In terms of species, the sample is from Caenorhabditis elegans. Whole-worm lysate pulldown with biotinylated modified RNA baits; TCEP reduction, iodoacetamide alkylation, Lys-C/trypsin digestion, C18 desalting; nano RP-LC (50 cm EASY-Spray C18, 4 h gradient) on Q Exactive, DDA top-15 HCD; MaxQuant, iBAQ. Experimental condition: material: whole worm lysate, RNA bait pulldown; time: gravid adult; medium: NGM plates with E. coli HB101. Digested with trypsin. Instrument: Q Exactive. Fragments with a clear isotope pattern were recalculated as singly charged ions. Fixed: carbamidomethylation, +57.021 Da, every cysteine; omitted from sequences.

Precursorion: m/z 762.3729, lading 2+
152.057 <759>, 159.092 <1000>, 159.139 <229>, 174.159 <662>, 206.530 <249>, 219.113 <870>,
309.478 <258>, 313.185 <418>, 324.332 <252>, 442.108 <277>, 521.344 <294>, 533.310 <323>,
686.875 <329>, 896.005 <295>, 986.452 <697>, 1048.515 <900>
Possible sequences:
* AFAWQNSWGLSTR (prob. 90%)
Mods: none
Molecular formula: C70H98N20O19
Calculated mass: 1522.7317 Da
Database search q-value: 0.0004
Source protein: proline--tRNA ligase (pars-1, Q22620)
Position in protein: 341-353
Species: Caenorhabditis elegans
Precursor neutral mass: 1522.731 Da
Order not shown by the fragments: A1-F2, A3-W4, Q5-W8, G9-R13
Annotation: imm. W at 159.09, b2 at 219.11, y5 at 533.31, y9 at 1048.52